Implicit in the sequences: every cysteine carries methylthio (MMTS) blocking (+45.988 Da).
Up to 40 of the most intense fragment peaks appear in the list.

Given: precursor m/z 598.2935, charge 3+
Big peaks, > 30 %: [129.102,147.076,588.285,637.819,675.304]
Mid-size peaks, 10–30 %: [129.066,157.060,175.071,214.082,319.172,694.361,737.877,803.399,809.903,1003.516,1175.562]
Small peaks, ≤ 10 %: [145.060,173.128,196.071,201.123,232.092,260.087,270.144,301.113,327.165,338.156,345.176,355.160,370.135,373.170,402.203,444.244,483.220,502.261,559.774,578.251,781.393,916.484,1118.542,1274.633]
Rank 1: SSGSSLVGDSIKPGSDGSR
Match probability: 99%
Mods: none
Formula: C71H121N23O31
Mass error: -0.7 ppm
Backbone bonds with an ion: 13 of 18
Fragment assignments:
319.172,y3
578.251,y6
675.304,y7
338.156,y7^2
803.399,y8
402.203,y8^2
916.484,y9
1003.516,y10
502.261,y10^2
1118.542,y11
559.774,y11^2
1175.562,y12
588.285,y12^2
1274.633,y13
637.819,y13^2
694.361,y14^2
737.877,y15^2
781.393,y16^2
809.903,y17^2
175.071,b2
232.092,b3
157.060,b2-18
214.082,b3-18
301.113,b4-18
147.076,a2
145.060,internal SG
173.128,internal SL-28
201.123,internal SL
260.087,internal GDS
345.176,internal GSSL
373.170,internal GDSI
444.244,internal DSIK

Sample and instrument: Sample origin: Marchantia polymorpha. Protein digestion was performed with trypsin. MS instrument: Orbitrap Exploris 480 | fragmentation: HCD.